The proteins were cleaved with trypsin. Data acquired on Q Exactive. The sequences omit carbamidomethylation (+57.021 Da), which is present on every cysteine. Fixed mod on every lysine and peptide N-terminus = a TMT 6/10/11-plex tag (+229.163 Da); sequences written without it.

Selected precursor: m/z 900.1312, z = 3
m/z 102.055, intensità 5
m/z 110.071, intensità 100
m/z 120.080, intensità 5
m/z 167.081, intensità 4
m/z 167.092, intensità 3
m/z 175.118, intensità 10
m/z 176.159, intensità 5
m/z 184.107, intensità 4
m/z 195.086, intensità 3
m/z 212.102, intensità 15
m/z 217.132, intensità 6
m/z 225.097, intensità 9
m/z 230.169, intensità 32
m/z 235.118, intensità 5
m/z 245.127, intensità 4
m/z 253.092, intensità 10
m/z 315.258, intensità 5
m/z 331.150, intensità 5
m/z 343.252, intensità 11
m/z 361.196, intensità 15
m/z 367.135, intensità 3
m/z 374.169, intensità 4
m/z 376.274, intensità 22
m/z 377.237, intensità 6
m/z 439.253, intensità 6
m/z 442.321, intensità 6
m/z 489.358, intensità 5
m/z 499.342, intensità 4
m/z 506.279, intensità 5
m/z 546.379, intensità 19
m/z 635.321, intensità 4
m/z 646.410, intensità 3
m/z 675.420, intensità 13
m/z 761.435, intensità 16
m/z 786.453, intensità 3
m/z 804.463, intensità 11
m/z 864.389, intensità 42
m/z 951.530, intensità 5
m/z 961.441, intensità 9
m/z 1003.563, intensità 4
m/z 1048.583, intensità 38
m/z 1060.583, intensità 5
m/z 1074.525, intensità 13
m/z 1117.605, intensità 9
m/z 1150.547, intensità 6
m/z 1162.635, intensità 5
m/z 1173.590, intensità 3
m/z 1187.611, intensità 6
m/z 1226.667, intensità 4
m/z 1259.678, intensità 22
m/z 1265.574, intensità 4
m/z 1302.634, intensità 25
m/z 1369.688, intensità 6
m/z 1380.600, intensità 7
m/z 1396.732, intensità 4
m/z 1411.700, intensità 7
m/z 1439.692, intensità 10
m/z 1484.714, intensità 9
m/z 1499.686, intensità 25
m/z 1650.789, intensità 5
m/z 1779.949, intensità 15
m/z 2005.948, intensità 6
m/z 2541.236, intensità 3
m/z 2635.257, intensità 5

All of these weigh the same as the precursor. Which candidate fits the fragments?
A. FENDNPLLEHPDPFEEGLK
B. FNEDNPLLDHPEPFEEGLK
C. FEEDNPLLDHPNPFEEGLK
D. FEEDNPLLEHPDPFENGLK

FEEDNPLLDHPNPFEEGLK, candidate C. Matched b and y ions per candidate: 10 for A, 9 for B, 20 for C and 10 for D.

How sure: 99%
Peak annotations: y1 376.274, y2 489.358, y3 546.379, y4 675.420, y5 804.463, y6 951.530, y7 1048.583, y8 1162.635, y9 1259.678, y10 1396.732, b1 377.237, b2 506.279, b3 635.321, b5 864.389, b6 961.441, b7 1074.525, b8 1187.611, b9 1302.634, b10 1439.692, b12 1650.789, y5-H2O 786.453, b15-H2O 2005.948, a10 1411.700, int NP-CO 184.107, int NP 212.102, int PF-CO 217.132, int DH-CO 225.097, int HP 235.118, int PF 245.127, int DH 253.092, int PFE 374.169, int PLLD 439.253, immonium E 102.055, immonium H 110.071, immonium F 120.080, whole tag 230.169